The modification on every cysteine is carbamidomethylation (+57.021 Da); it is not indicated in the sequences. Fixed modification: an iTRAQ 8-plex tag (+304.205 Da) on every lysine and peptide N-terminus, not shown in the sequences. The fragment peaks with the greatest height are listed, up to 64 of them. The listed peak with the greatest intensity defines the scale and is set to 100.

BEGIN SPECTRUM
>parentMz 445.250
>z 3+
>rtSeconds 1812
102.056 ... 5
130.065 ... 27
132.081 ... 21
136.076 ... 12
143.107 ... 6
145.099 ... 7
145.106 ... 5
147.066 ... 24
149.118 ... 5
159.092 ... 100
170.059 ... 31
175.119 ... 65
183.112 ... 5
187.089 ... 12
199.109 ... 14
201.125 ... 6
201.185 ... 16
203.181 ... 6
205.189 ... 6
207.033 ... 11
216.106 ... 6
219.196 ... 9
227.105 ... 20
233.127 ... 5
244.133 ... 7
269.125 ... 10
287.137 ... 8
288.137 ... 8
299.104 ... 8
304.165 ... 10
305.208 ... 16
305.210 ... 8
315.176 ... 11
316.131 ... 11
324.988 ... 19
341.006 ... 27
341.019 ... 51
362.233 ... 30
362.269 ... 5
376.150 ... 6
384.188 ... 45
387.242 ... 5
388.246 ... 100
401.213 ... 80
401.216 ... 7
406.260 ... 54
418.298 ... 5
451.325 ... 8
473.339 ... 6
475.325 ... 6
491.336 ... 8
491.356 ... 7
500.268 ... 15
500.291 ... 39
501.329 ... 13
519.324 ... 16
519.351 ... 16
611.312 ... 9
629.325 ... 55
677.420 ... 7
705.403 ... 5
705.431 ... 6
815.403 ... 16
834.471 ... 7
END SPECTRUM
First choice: ITWTQAPGR (confidence 25%)
Measured neutral mass: 1332.728 Da
Annotated peaks: 159.092 = imm(W), 175.119 = y(1), 315.176 = y(6)++, 418.298 = b(1), 491.356 = a(2), 501.329 = b(2)-H2O, 519.351 = b(2), 629.325 = y(6), 677.420 = a(3), 705.431 = b(3), 815.403 = y(7)

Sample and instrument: The origin of the sample is Felis catus. Conditions of this sample: time: 7 days post-infection. The digestion used trypsin. Run on TripleTOF 5600.